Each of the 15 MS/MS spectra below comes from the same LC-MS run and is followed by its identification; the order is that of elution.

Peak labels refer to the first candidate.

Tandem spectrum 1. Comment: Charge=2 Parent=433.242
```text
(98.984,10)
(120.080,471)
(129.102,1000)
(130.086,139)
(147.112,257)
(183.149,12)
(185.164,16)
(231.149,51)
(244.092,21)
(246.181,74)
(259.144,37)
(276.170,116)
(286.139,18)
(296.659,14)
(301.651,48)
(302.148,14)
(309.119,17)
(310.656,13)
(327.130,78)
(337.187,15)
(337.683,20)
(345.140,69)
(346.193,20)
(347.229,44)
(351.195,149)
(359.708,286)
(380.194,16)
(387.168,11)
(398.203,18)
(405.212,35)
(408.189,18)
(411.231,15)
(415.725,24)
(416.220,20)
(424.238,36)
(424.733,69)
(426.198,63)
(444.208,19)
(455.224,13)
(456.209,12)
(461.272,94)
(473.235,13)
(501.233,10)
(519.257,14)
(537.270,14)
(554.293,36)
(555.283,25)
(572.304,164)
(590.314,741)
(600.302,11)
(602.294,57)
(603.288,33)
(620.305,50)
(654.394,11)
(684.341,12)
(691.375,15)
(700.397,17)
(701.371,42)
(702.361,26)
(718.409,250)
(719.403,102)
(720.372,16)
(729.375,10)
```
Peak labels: {"120.080": "Imm-F", "129.102": "y1-H2O", "130.086": "y1-NH3", "147.112": "y1", "244.092": "internal EN", "246.181": "y2", "259.144": "b2-NH3", "276.170": "b2", "301.651": "b5-H2O^2", "310.656": "b5^2", "327.130": "internal ENT-H2O", "345.140": "internal ENT", "347.229": "y3", "351.195": "y6-NH3^2", "359.708": "y6^2", "405.212": "b3", "424.238": "parent-H2O^2", "424.733": "parent-NH3^2", "444.208": "internal ENTV", "461.272": "y4", "473.235": "internal KENT", "519.257": "b4", "572.304": "y5-H2O", "590.314": "y5", "602.294": "b5-H2O", "620.305": "b5", "700.397": "y6-H2O", "718.409": "y6"}
Shortlist:
* FKENTVK (prob. 99%)
Formula: C39H64N10O12
Residues the ladder does not order: none

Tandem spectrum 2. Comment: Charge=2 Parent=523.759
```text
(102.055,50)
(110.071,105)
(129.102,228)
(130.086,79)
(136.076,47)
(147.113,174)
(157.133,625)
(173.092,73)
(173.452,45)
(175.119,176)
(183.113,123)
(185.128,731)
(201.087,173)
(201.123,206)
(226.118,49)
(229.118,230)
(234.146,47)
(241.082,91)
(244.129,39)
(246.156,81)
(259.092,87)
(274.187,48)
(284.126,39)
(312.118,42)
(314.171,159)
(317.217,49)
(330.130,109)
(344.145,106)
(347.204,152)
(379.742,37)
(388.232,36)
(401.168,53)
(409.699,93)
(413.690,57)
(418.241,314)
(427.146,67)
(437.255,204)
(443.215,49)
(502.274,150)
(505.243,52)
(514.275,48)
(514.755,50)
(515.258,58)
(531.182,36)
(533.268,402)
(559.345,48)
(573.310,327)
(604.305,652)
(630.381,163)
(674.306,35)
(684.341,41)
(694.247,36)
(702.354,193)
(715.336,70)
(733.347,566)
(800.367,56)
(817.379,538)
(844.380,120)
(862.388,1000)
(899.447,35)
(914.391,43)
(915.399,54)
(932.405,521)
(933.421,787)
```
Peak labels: {"102.055": "Imm-E", "157.133": "a2", "173.092": "internal AT", "175.119": "y1", "185.128": "b2", "201.087": "internal AE", "226.118": "internal ATA-H2O", "241.082": "internal EE-H2O", "244.129": "internal ATA", "246.156": "y2", "259.092": "internal EE", "312.118": "internal AEE-H2O", "314.171": "b3", "330.130": "internal AEE", "347.204": "y3", "401.168": "internal AEEA", "418.241": "y4", "443.215": "b4", "514.755": "parent-H2O^2", "515.258": "y5-H2O", "533.268": "y5", "604.305": "y6", "715.336": "y7-H2O", "733.347": "y7", "844.380": "y8-H2O", "862.388": "y8", "933.421": "y9"}
Shortlist:
* IAEEADATAR (prob. 99%)
Formula: C42H71N13O18
Residues the ladder does not order: none
Apparently also in the isolation window: IDDEANNVR/2 at m/z 523.25, with b2 229.118, y2 274.187, b3 344.145, y3 388.232, y4 502.274, y5 573.310, y6 702.354, y7 817.379, y8 932.405

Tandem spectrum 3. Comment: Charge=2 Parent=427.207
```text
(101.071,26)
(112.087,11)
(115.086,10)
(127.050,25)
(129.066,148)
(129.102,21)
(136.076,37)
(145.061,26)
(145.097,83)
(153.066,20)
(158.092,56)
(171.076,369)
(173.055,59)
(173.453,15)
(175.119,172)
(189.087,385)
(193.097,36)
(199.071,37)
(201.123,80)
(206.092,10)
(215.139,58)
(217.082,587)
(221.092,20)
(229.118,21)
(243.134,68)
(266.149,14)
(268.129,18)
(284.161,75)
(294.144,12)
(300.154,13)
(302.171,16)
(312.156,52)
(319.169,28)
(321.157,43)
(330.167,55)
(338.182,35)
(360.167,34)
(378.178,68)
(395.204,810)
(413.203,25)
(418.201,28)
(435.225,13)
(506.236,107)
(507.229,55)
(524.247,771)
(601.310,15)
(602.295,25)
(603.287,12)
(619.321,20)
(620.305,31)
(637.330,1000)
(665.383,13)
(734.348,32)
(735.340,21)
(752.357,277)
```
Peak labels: {"112.087": "Imm-R-NH3", "136.076": "Imm-Y", "158.092": "y1-NH3", "175.119": "y1", "189.087": "a2", "193.097": "internal GY-CO", "199.071": "b2-H2O", "201.123": "internal DL-CO", "215.139": "internal LE-CO", "217.082": "b2", "221.092": "internal GY", "229.118": "internal DL", "243.134": "internal LE", "300.154": "internal LEG", "302.171": "a3", "312.156": "b3-H2O", "319.169": "y5^2", "321.157": "y2-NH3", "330.167": "b3", "338.182": "y2", "378.178": "y3-NH3", "395.204": "y3", "418.201": "parent-H2O^2", "506.236": "y4-H2O", "524.247": "y4", "619.321": "y5-H2O", "620.305": "y5-NH3", "637.330": "y5", "734.348": "y6-H2O", "752.357": "y6"}
Shortlist:
* TDLEGYR (prob. 99%)
Formula: C36H56N10O14
Residues the ladder does not order: none

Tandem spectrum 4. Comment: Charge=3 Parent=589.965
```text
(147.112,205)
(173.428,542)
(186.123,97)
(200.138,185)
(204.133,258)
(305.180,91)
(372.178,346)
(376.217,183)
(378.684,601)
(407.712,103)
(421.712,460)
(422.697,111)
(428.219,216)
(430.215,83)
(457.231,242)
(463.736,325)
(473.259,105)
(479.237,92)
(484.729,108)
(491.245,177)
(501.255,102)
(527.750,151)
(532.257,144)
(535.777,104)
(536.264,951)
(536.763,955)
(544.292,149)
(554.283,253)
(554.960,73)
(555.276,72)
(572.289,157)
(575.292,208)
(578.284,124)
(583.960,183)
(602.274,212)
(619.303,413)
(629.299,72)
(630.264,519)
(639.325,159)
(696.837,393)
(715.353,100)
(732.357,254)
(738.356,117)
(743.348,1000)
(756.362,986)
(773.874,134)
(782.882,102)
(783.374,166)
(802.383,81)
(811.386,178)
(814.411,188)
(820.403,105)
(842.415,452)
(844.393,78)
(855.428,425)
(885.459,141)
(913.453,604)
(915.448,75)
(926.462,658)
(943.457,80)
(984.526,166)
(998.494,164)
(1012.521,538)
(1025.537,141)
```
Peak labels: {"147.112": "y1", "186.123": "y2-H2O", "204.133": "y2", "305.180": "y3", "372.178": "b7^2", "376.217": "y4", "378.684": "y7^2", "421.712": "b8^2", "428.219": "y8^2", "457.231": "b9^2", "463.736": "y9^2", "491.245": "y5", "575.292": "b11^2", "583.960": "parent-H2O^3", "602.274": "y6-NH3", "619.303": "y6", "630.264": "b6", "639.325": "b12^2", "696.837": "b13^2", "715.353": "a7", "732.357": "b14^2", "738.356": "y7-H2O", "743.348": "b7", "756.362": "y7", "773.874": "b15-H2O^2", "782.882": "b15^2", "802.383": "b16-H2O^2", "811.386": "b16^2", "842.415": "b8", "855.428": "y8", "885.459": "a9", "913.453": "b9", "926.462": "y9", "984.526": "a10", "1012.521": "b10", "1025.537": "y10"}
Shortlist:
* GRGTPC[+58.0055]LVAVHQDATGK (prob. 90%)

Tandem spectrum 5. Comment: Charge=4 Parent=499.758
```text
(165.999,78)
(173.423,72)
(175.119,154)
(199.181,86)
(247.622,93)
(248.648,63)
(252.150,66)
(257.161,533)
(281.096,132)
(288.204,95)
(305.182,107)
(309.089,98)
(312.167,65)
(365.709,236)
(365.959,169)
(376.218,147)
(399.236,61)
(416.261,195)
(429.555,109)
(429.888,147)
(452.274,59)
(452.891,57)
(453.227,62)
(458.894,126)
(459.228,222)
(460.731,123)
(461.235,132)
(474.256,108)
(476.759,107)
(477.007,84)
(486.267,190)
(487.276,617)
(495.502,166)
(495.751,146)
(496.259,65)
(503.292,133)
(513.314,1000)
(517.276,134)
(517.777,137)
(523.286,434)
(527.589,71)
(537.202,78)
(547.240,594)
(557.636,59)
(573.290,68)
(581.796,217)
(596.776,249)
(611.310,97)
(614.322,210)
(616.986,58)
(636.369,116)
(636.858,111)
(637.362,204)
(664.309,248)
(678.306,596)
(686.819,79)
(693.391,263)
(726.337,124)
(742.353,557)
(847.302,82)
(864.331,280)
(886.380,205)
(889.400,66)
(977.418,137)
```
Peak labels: {"175.119": "y1", "248.648": "y4-NH3^2", "257.161": "y4^2", "281.096": "a2", "288.204": "y2", "309.089": "b2", "399.236": "y3-NH3", "416.261": "y3", "452.274": "y7^2", "487.276": "y11^3", "495.502": "parent-NH3^4", "495.751": "parent-NH3^4+i", "513.314": "y4", "517.276": "internal YKPQ", "527.589": "b12^3", "537.202": "b4", "547.240": "b8^2", "596.776": "b9^2", "616.986": "y14^3", "678.306": "b10^2", "742.353": "b11^2"}
Shortlist:
* FC[+58.0055]LDRREDVYKPQLR (prob. 90%)

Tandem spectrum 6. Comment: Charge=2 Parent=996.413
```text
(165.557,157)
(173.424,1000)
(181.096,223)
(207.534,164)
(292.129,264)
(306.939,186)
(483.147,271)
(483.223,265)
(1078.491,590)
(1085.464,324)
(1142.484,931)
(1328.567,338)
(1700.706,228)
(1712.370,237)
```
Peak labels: {"292.129": "b2", "1078.491": "y10-CH4SO", "1085.464": "y9", "1142.484": "y10", "1328.567": "y11", "1700.706": "y15"}
Shortlist:
* YQGGEEWGGTFEM(+15.99)NSQR (prob. 90%)
Formula: C84H118N24O31S
Residues the ladder does not order: Y1-Q2, G3-E6, G9-R17

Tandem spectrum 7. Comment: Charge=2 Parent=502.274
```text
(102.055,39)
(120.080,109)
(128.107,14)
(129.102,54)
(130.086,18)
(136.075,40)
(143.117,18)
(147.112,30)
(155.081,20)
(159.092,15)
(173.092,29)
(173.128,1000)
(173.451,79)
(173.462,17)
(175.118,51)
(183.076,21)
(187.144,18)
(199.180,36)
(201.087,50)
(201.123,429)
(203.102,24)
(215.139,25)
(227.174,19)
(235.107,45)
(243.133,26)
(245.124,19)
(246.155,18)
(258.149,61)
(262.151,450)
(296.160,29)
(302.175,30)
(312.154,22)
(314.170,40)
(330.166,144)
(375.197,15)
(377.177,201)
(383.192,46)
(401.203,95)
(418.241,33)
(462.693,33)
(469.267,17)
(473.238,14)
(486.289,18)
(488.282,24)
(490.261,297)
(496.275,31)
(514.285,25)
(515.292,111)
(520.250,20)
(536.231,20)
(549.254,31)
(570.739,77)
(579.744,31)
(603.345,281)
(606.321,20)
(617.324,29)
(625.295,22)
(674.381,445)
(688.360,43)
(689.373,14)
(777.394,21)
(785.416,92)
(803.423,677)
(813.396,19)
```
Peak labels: {"102.055": "Imm-E", "173.092": "internal EA-CO", "173.128": "a2", "175.118": "y1", "183.076": "internal EA-H2O", "199.180": "internal LL-CO", "201.087": "internal EA", "201.123": "b2", "215.139": "internal LE-CO", "227.174": "internal LL", "243.133": "internal LE", "245.124": "y2-NH3", "262.151": "y2", "296.160": "internal LEA-H2O", "302.175": "y5^2", "312.154": "b3-H2O", "314.170": "internal LEA", "330.166": "b3", "377.177": "y3", "383.192": "b4-H2O", "401.203": "b4", "473.238": "y4-NH3", "486.289": "a5", "490.261": "y4", "496.275": "b5-H2O", "514.285": "b5", "603.345": "y5", "674.381": "y6", "785.416": "y7-H2O", "803.423": "y7"}
Shortlist:
* SLEALLDSR (prob. 99%)
Formula: C42H74N12O16
Residues the ladder does not order: S1-L2

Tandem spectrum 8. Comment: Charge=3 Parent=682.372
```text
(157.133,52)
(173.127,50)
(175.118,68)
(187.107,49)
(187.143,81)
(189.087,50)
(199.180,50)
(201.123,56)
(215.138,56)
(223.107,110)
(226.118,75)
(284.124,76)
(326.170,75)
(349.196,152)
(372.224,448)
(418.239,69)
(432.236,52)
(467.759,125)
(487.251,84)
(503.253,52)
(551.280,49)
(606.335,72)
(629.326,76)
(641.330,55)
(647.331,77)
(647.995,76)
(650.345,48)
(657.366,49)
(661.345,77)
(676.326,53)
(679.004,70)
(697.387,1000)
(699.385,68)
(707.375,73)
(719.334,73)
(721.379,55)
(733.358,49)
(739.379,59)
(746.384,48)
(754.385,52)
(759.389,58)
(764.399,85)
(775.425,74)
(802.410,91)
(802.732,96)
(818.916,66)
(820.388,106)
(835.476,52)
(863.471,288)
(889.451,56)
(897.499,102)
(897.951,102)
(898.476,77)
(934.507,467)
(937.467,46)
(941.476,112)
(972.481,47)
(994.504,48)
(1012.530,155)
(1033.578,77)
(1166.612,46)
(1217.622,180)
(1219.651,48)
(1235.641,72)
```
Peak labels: {"173.127": "internal SL-CO", "201.123": "internal SL", "226.118": "internal PQ", "326.170": "internal PLD", "349.196": "y6^2", "372.224": "y3", "432.236": "b9^2", "467.759": "b10^2", "487.251": "y4", "551.280": "internal PLDPQ", "606.335": "b6", "661.345": "y13-NH3^2", "697.387": "y6", "707.375": "b7", "746.384": "b8-H2O", "764.399": "b8", "835.476": "a9", "863.471": "b9", "897.499": "y8", "934.507": "b10", "941.476": "b19-NH3^2", "1012.530": "y9", "1033.578": "b11", "1217.622": "b13-H2O", "1235.641": "b13"}
Shortlist:
* NAVLHATGVAVDSLPLDPQK (prob. 99%)
Formula: C90H149N25O29
Residues the ladder does not order: N1-A6, P15-L16, P18-K20

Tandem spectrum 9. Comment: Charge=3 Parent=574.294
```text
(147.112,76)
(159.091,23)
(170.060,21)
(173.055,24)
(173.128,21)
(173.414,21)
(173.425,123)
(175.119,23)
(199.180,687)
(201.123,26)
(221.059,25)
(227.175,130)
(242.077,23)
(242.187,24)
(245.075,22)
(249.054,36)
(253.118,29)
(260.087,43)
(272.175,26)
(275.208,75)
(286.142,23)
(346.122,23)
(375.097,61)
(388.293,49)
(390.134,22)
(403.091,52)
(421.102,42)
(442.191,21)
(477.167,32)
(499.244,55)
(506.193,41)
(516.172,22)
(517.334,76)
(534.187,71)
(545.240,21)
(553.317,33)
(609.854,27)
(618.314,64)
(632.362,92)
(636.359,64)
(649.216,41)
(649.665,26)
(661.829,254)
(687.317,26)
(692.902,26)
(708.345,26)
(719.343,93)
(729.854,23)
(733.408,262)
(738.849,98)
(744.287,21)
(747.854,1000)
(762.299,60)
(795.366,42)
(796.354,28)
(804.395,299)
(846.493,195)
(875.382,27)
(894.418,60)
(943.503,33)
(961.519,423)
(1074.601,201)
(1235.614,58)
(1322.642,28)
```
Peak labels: {"147.112": "y1", "173.055": "internal GD", "199.180": "a2", "221.059": "internal SC[+58.0055]-CO", "227.175": "b2", "242.077": "internal GDS-H2O", "242.187": "internal LK", "245.075": "internal DE", "249.054": "internal SC[+58.0055]", "260.087": "internal GDS", "275.208": "y2", "286.142": "internal IGD", "346.122": "internal TDE", "388.293": "y3", "390.134": "internal C[+58.0055]LD", "421.102": "internal GDSC[+58.0055]", "477.167": "internal DSC[+58.0055]L", "517.334": "y4", "618.314": "y10^2", "632.362": "y5", "661.829": "y11^2", "719.343": "y12^2", "733.408": "y6", "738.849": "y13-H2O^2", "747.854": "y13^2", "804.395": "y14^2", "846.493": "y7", "875.382": "b8", "943.503": "y8-H2O", "961.519": "y8", "1074.601": "y9", "1235.614": "y10", "1322.642": "y11"}
Shortlist:
* IIGDSC[+58.0055]LDLTDELKK (prob. 90%)

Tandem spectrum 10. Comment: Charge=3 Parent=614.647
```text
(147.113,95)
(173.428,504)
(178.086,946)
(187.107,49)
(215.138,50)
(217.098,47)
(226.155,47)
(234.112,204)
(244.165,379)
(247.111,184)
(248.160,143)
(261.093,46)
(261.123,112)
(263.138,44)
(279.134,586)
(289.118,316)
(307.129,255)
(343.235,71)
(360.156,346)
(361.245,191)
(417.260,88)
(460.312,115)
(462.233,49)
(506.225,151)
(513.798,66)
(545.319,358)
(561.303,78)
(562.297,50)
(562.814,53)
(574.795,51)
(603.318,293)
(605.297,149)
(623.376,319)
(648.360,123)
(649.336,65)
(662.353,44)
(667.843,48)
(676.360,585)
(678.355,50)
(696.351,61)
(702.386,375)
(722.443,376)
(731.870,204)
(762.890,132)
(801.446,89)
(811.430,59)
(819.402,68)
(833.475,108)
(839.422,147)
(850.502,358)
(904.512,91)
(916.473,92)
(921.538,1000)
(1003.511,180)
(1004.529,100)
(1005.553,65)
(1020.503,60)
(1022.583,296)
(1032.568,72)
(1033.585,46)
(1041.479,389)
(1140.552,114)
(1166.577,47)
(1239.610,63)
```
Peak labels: {"147.113": "y1", "226.155": "y2-H2O", "244.165": "y2", "343.235": "y3", "360.156": "internal VME", "417.260": "b3", "545.319": "b4", "603.318": "y5", "648.360": "a5", "676.360": "b5", "702.386": "y6", "801.446": "y7", "811.430": "a6", "839.422": "b6", "916.473": "y8", "1003.511": "y9", "1041.479": "b8", "1140.552": "b9", "1166.577": "y10", "1239.610": "b10"}
Shortlist:
* RFIQMYSDVVMEVPK (prob. 99%)
Formula: C83H132N20O23S2
Residues the ladder does not order: R1-I3, M11-E12

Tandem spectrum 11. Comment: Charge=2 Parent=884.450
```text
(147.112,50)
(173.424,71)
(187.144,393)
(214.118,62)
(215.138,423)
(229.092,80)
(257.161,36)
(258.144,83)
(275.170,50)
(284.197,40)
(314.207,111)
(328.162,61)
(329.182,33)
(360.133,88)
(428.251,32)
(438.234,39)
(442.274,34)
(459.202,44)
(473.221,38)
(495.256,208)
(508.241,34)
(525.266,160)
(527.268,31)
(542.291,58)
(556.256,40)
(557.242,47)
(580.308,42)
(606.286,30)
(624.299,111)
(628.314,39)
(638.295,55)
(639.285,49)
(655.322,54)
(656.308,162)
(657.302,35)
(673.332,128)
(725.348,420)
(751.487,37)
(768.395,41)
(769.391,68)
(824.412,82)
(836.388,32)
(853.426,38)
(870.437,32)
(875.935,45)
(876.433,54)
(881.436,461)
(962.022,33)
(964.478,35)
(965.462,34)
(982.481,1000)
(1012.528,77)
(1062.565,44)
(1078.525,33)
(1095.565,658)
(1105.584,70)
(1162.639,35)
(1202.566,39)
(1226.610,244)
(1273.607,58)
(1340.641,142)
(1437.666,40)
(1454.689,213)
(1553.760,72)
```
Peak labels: {"147.112": "y1", "187.144": "a2", "214.118": "internal VN", "215.138": "b2", "229.092": "internal NN", "257.161": "y2-H2O", "258.144": "y2-NH3", "275.170": "y2", "314.207": "b3", "328.162": "internal VNN", "360.133": "internal NNM", "428.251": "b4", "438.234": "y3", "459.202": "internal VNNM", "495.256": "y4", "525.266": "b5-NH3", "542.291": "b5", "606.286": "y5-H2O", "624.299": "y5", "655.322": "b6-H2O", "656.308": "b6-NH3", "673.332": "b6", "725.348": "y6", "769.391": "b7-NH3", "824.412": "y7", "870.437": "b8-NH3", "875.935": "parent-NH3^2", "876.433": "parent-NH3^2+i", "881.436": "y8", "964.478": "y9-H2O", "965.462": "y9-NH3", "982.481": "y9", "1095.565": "y10", "1226.610": "y11", "1340.641": "y12", "1437.666": "y13-NH3", "1454.689": "y13", "1553.760": "y14"}
Shortlist:
* TLVNNMITGVTEGYQK (prob. 99%)
Formula: C76H126N20O26S
Residues the ladder does not order: T1-L2

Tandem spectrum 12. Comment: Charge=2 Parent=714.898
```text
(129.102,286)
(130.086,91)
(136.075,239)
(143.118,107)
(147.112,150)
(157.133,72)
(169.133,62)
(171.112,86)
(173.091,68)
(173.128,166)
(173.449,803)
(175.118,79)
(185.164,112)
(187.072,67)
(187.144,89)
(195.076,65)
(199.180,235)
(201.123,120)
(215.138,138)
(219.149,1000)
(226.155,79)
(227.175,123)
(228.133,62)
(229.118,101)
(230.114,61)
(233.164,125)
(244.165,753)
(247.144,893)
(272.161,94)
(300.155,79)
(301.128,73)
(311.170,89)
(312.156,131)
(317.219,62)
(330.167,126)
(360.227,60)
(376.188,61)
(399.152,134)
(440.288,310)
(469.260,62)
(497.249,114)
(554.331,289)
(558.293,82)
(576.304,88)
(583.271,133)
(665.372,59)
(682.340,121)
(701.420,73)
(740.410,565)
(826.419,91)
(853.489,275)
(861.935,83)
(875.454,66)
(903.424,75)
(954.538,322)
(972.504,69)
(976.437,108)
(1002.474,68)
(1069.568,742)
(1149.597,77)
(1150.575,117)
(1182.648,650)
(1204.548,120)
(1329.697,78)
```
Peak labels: {"129.102": "y1-H2O", "130.086": "y1-NH3", "147.112": "y1", "187.144": "internal TL-CO", "201.123": "internal ID-CO", "215.138": "internal TL", "219.149": "a2", "226.155": "y2-H2O", "229.118": "internal ID", "244.165": "y2", "247.144": "b2", "301.128": "internal WN", "311.170": "internal NPV", "312.156": "internal IDT-H2O", "330.167": "internal IDT", "360.227": "b3", "376.188": "internal FID", "440.288": "y4", "469.260": "y8-NH3^2", "497.249": "internal WNPV", "554.331": "y5", "558.293": "b5-H2O", "576.304": "b5", "665.372": "y11^2", "740.410": "y6", "853.489": "y7", "875.454": "b7", "954.538": "y8", "1069.568": "y9", "1182.648": "y10", "1329.697": "y11"}
Shortlist:
* VFIDTLWNPVPK (prob. 99%)
Formula: C70H105N15O17
Residues the ladder does not order: P9-V10

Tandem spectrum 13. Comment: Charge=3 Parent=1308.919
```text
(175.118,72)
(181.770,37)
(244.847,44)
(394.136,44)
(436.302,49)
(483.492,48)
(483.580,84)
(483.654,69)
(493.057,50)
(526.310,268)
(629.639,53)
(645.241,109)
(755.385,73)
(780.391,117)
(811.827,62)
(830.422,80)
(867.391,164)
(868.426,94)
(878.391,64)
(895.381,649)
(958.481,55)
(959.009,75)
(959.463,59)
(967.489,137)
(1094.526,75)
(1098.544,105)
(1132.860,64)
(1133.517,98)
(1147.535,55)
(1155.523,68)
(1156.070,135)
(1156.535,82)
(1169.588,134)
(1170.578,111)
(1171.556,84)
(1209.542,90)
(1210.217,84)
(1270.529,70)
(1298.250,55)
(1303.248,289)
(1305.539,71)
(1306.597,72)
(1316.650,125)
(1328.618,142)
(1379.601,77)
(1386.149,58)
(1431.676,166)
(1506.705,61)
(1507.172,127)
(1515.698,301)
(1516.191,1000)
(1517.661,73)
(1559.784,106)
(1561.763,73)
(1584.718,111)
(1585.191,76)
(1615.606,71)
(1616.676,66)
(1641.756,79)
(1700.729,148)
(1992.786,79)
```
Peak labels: {"175.118": "y1", "526.310": "y4", "645.241": "b6", "755.385": "y6", "780.391": "y13^2", "895.381": "b8", "958.481": "y16-H2O^2", "967.489": "y16^2", "1098.544": "y9", "1169.588": "y10", "1270.529": "b11", "1303.248": "parent-NH3^3", "1316.650": "y11", "1431.676": "y12", "1506.705": "y25-H2O^2", "1507.172": "y25-NH3^2", "1515.698": "y25^2", "1516.191": "y25^2+i", "1559.784": "y13"}
Shortlist:
* LADDDDLHPYDTEDNFDQFVKDFATEINDHTIR (prob. 90%)
Formula: C171H246N44O63
Residues the ladder does not order: L1-D6, L7-H8, P9-D11, T12-D17, Q18-V20, T25-I27, N28-D29, H30-I32

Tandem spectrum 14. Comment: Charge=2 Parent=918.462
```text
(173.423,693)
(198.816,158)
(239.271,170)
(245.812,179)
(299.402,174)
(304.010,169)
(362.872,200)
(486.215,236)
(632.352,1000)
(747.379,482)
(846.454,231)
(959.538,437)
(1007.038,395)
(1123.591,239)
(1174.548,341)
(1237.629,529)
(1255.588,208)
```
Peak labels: {"486.215": "b5", "632.352": "y5", "747.379": "y6", "846.454": "y7", "959.538": "y8", "1237.629": "y10"}
Shortlist:
* EGADLLDYLVDPNVFR (prob. 90%)
Formula: C83H126N20O27
Residues the ladder does not order: E1-L5, D7-Y8, P12-R16

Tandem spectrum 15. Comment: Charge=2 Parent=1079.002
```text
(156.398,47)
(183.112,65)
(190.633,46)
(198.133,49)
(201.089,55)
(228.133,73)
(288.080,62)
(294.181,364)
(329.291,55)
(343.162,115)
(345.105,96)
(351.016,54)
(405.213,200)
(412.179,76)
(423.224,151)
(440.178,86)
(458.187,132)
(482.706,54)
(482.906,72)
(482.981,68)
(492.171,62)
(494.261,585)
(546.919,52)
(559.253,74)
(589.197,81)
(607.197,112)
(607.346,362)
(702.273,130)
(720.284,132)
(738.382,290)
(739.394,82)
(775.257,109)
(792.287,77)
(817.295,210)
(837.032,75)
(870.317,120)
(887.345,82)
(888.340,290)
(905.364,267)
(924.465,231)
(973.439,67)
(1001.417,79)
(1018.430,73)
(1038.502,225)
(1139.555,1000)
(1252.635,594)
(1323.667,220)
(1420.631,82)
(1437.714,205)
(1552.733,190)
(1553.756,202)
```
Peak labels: {"228.133": "b3", "288.080": "internal GDD", "294.181": "y2", "343.162": "b4", "345.105": "internal GGDD", "405.213": "y3-H2O", "423.224": "y3", "440.178": "b5-H2O", "458.187": "b5", "492.171": "internal DFDN", "494.261": "y4", "607.346": "y5", "702.273": "b7-H2O", "720.284": "b7", "738.382": "y6", "817.295": "b8-NH3", "887.345": "b9-H2O", "888.340": "b9-NH3", "905.364": "b9", "924.465": "y7", "1001.417": "b10-NH3", "1018.430": "b10", "1038.502": "y8", "1139.555": "y9", "1252.635": "y10", "1323.667": "y11", "1437.714": "y12", "1552.733": "y13"}
Shortlist:
* LGGDDFDNAITNWMIAEFK (prob. 99%)
Formula: C97H141N23O31S
Residues the ladder does not order: L1-G3, F18-K19

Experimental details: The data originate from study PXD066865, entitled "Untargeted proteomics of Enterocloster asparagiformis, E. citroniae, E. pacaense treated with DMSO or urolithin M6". Experimental condition: material: cell lysate; treatment: vehicle (DMSO); time: 4 h. Cleavage enzyme: trypsin. Instrument | Orbitrap Fusion.